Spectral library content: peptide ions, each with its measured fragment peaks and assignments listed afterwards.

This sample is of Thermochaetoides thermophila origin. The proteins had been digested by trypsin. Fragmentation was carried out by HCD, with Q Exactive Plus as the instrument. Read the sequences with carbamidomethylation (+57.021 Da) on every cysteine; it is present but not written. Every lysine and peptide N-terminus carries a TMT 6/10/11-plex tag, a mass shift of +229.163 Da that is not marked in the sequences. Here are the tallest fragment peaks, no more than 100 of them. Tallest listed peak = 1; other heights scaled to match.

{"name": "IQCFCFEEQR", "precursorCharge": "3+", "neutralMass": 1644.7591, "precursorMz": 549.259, "peaks": [[110.071,0.08],[116.016,0.08],[120.080,1.00,"imm. F"],[133.043,0.42,"imm. C(cam)"],[158.092,0.03,"y1-NH3+"],[165.102,0.04],[173.468,0.08],[175.118,0.15,"y1+"],[185.165,0.03],[217.097,0.02],[217.133,0.02],[222.162,0.05],[230.170,0.12,"whole tag"],[236.160,0.12],[244.673,0.11],[248.180,0.04],[249.123,0.04,"internal FE-CO"],[262.156,0.03],[263.084,0.03],[269.124,0.02],[270.670,0.07],[277.117,0.04,"internal FE"],[280.111,0.11,"internal CF-CO"],[285.680,0.03],[286.150,0.06,"y2-NH3+"],[289.696,0.03],[302.177,0.02],[303.177,0.25,"y2+"],[308.105,0.04,"internal CF"],[315.258,0.04,"a1+"],[316.174,0.08],[343.253,0.21,"b1+"],[344.205,0.02],[360.279,0.06],[375.711,0.02],[376.275,0.08],[377.126,0.02],[397.181,0.03],[409.229,0.14],[414.206,0.03,"y3-H2O+"],[424.219,0.02],[432.219,0.22,"y3+"],[433.296,0.09],[437.148,0.04,"internal CFE"],[438.272,0.02],[443.317,0.03,"a2+"],[447.277,0.11],[447.312,0.03],[463.306,0.04],[470.310,0.02],[471.312,0.65,"b2+"],[473.327,0.06],[482.814,0.07],[488.339,0.10],[489.286,0.02],[496.811,0.13],[509.328,0.02],[524.850,0.03],[532.346,0.03],[539.332,0.02],[540.333,0.35],[543.250,0.07,"parent-H2O+++"],[544.247,0.02],[546.346,0.14],[561.261,0.42,"y4+"],[570.356,0.02],[571.359,0.02],[582.361,0.03],[594.381,0.02],[603.347,0.21,"a3+"],[605.806,0.02],[606.305,0.03],[614.316,0.04,"b3-NH3+"],[630.338,0.03],[631.342,0.86,"b3+"],[638.905,0.02],[641.395,0.03],[653.302,0.02],[659.426,0.02],[662.850,0.02],[665.910,0.02],[687.401,0.04],[690.323,0.04,"y5-H2O+"],[691.305,0.04,"y5-NH3+"],[691.433,0.06],[708.330,0.88,"y5+"],[747.371,0.03],[750.415,0.13,"a4+"],[764.396,0.03],[777.348,0.02],[778.411,0.30,"b4+"],[847.431,0.11],[850.349,0.04,"y6-H2O+"],[851.336,0.10,"y6-NH3+"],[868.360,0.66,"y6+"],[901.450,0.02],[910.445,0.07,"a5+"],[932.431,0.02],[938.442,0.13,"b5+"],[1015.429,0.11,"y7+"]]}
Est. probability: 99%

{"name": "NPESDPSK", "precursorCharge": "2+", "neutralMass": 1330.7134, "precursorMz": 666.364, "peaks": [[110.071,0.06],[157.096,0.03],[169.096,0.06],[173.149,0.03],[173.464,0.23],[173.473,0.09],[175.118,0.04],[185.091,0.05],[186.123,0.06],[214.118,0.10],[230.170,0.39,"whole tag"],[248.180,0.19],[285.154,0.04],[292.959,0.03],[298.097,0.03],[316.131,0.03],[316.218,0.11,"a1+"],[344.212,0.54,"b1+"],[350.194,0.08],[359.026,0.05],[376.276,0.23,"y1+"],[380.723,0.06],[397.469,0.03],[398.160,0.21],[429.161,0.03,"internal PESD"],[439.701,0.03],[446.311,0.03],[447.311,0.22],[463.307,0.03,"y2+"],[465.779,0.03],[490.704,0.03],[526.217,0.05,"internal PESDP"],[530.229,0.06],[554.215,0.05],[559.214,0.04],[559.355,0.04],[560.359,1.00,"y3+"],[562.971,0.03],[570.308,0.08,"b3+"],[573.245,0.04],[576.355,0.16],[612.355,0.03],[618.344,0.03],[634.050,0.03],[645.373,0.04],[650.836,0.06],[651.090,0.09],[657.349,0.09],[657.853,0.17,"parent-NH3++"],[663.387,0.22],[673.372,0.04],[675.384,0.06,"y4+"],[680.692,0.03],[682.304,0.04],[705.376,0.03],[710.304,0.03],[739.074,0.04],[742.431,0.04],[755.341,0.04,"b5-NH3+"],[759.436,0.05],[760.440,0.52],[762.419,0.10,"y5+"],[771.361,0.04],[772.366,0.79,"b5+"],[804.748,0.03],[805.080,0.04],[815.408,0.05],[833.390,0.03],[834.748,0.04],[835.089,0.04],[835.426,0.05],[835.761,0.04],[860.118,0.03],[869.338,0.05],[875.465,0.09],[889.935,0.05],[905.485,0.03],[921.941,0.07],[955.375,0.04],[970.486,0.03],[974.535,0.03],[988.512,0.49,"y7+"],[1019.437,0.09],[1025.429,0.04],[1026.410,0.04],[1083.427,0.13],[1085.525,0.03],[1102.557,0.05],[1103.562,0.05],[1129.059,0.03],[1157.569,0.03],[1159.583,0.03],[1172.567,0.03],[1173.587,0.08],[1174.593,0.30],[1176.597,0.28],[1225.664,0.08],[1239.523,0.06],[1289.658,0.06],[1309.879,0.03]]}
Est. probability: 99%

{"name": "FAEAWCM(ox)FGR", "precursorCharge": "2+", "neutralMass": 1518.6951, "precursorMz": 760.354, "peaks": [[120.081,0.02,"imm. F"],[158.092,0.01,"y1-NH3+"],[159.091,0.02,"imm. W"],[173.466,0.02],[175.119,0.02,"y1+"],[215.113,0.01,"y2-NH3+"],[230.170,0.08,"whole tag"],[248.180,0.01],[287.098,0.01],[349.243,0.03,"a1+"],[362.181,0.01,"y3-NH3+"],[376.275,0.02],[377.238,0.04,"b1+"],[379.208,0.01,"y3+"],[448.274,0.02,"b2+"],[463.307,0.01],[577.317,0.05,"b3+"],[648.355,0.06,"b4+"],[669.842,0.04],[676.822,0.02],[677.438,0.01],[682.849,0.01],[685.828,0.07],[719.848,0.01],[727.854,0.05],[728.355,1.00,"parent-CH4SO++"],[751.347,0.01,"parent-H2O++"],[752.842,0.03],[806.437,0.01,"a5+"],[808.355,0.01,"y6-CH4SO+"],[834.434,0.04,"b5+"],[879.392,0.04,"y7-CH4SO+"],[903.455,0.01],[958.612,0.02],[959.615,0.02],[966.469,0.01,"a6+"],[994.464,0.03,"b6+"],[1008.433,0.02,"y8-CH4SO+"],[1077.502,0.02,"b7-CH4SO+"],[1079.471,0.05,"y9-CH4SO+"],[1143.471,0.01,"y9+"],[1170.558,0.02],[1226.539,0.03],[1297.574,0.02],[1298.576,0.07],[1300.587,0.05],[1301.584,0.08],[1362.575,0.01],[1365.585,0.01]]}
Est. probability: 99%

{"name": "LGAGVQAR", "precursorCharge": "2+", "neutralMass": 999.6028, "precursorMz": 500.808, "peaks": [[101.071,0.03,"imm. Q"],[102.055,0.16],[110.071,0.17],[112.087,0.06,"imm. R-NH3"],[114.066,0.03],[115.086,0.03],[116.070,0.05],[158.092,0.18,"y1-NH3+"],[173.149,0.05],[173.466,0.04],[175.119,0.62,"y1+"],[183.113,0.06],[185.092,0.04],[186.153,0.03],[187.107,0.05],[188.159,0.03],[209.092,0.03],[213.087,0.14],[228.134,0.03,"internal AGV"],[229.129,0.14,"y2-NH3+"],[230.170,0.62,"whole tag"],[231.097,0.04],[241.081,0.05],[246.140,0.03],[246.156,0.06,"y2+"],[248.180,0.07],[259.092,0.04],[266.149,0.03],[285.154,0.04,"internal GVQ"],[288.203,0.05],[312.154,0.04],[314.204,0.06],[315.259,0.18,"a1+"],[317.202,0.27],[328.185,0.04],[334.522,0.10],[334.856,0.06],[337.192,0.08],[339.177,0.06],[340.160,0.11],[342.670,0.08],[343.253,0.22,"b1+"],[357.187,0.07,"y3-NH3+"],[376.276,0.07],[395.195,0.03],[395.239,0.14],[400.275,0.08,"b2+"],[402.290,0.18],[412.275,0.05],[414.234,0.04],[425.261,0.12],[430.285,0.73],[433.296,0.03],[443.316,0.03,"a3+"],[452.753,0.16],[455.724,0.04],[471.313,0.12,"b3+"],[474.244,0.03],[479.798,0.05],[490.318,0.12],[491.272,0.33],[491.804,0.08,"parent-H2O++"],[504.334,0.03],[511.287,0.07],[528.333,0.60,"b4+"],[529.355,0.44],[530.305,0.08,"y5+"],[536.293,0.04],[556.796,0.05],[589.389,0.07],[599.408,0.23,"a5+"],[601.342,0.08,"y6+"],[605.348,0.04],[607.367,0.09],[617.353,0.05],[626.400,0.03],[627.402,0.60,"b5+"],[630.403,0.07],[641.333,0.04,"y7-NH3+"],[644.344,0.06],[644.429,0.05],[658.363,0.55,"y7+"],[658.404,0.16],[684.333,0.05],[690.404,0.03],[718.402,0.04],[727.466,0.06,"a6+"],[755.461,0.47,"b6+"],[771.447,0.30],[773.387,0.11],[787.439,0.05],[789.475,0.06],[825.456,0.04],[826.506,0.13,"b7+"],[828.468,0.08],[842.484,0.25],[843.483,0.81],[845.493,0.75],[846.492,1.00],[904.502,0.07]]}
Est. probability: 99%

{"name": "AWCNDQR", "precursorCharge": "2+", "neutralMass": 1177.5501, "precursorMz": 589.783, "peaks": [[110.071,0.09],[112.087,0.03,"imm. R-NH3"],[115.086,0.02],[136.075,0.04],[158.092,0.03,"y1-NH3+"],[159.091,0.01,"imm. W"],[167.092,0.05],[173.149,0.02],[173.466,0.11],[175.119,0.17,"y1+"],[176.159,0.01],[186.152,0.02],[210.087,0.02],[229.166,0.02],[230.170,0.27,"whole tag"],[238.081,0.02],[248.180,0.13],[267.156,0.02],[268.140,0.03],[269.123,0.03],[273.211,0.06,"a1+"],[285.166,0.05,"y2-H2O+"],[285.681,0.03],[286.150,0.10,"y2-NH3+"],[301.206,0.15,"b1+"],[303.177,1.00,"y2+"],[314.192,0.02],[322.187,0.02],[343.253,0.02],[347.117,0.01,"internal WC"],[376.275,0.13],[426.759,0.05],[427.704,0.02],[438.696,0.02],[459.290,0.04,"a2+"],[463.308,0.03],[465.752,0.01],[466.252,0.02],[472.267,0.03],[473.328,0.06],[487.285,0.13,"b2+"],[489.358,0.03],[497.893,0.02],[509.266,0.01],[513.333,0.02],[515.221,0.02,"y4-NH3+"],[532.247,0.02,"y4+"],[556.308,0.03],[567.659,0.03],[567.983,0.04],[568.316,0.04],[568.651,0.02],[570.353,0.02],[571.344,0.03],[576.301,0.02],[581.270,0.06,"parent-NH3++"],[581.317,0.02],[600.336,0.01],[614.766,0.02],[619.321,0.03,"a3+"],[627.377,0.02],[642.377,0.02],[647.316,0.10,"b3+"],[652.423,0.03],[670.346,0.01],[677.431,0.01],[691.804,0.02],[692.270,0.03,"y5+"],[693.881,0.02],[707.389,0.02],[707.878,0.03],[733.375,0.02],[747.054,0.02],[761.358,0.08,"b4+"],[764.418,0.04],[767.450,0.02],[772.909,0.03],[779.374,0.01],[799.937,0.02],[800.438,0.02],[802.409,0.01],[804.398,0.07],[838.486,0.03],[857.462,0.01],[859.361,0.03,"b5-NH3+"],[864.469,0.02],[875.378,0.03],[876.385,0.85,"b5+"],[878.354,0.11,"y6+"],[892.967,0.02],[893.410,0.02],[949.392,0.08],[976.449,0.02],[1004.431,0.03],[1006.419,0.04],[1007.403,0.04],[1020.421,0.04],[1021.429,0.17],[1023.439,0.25],[1024.437,0.34]]}
Est. probability: 99%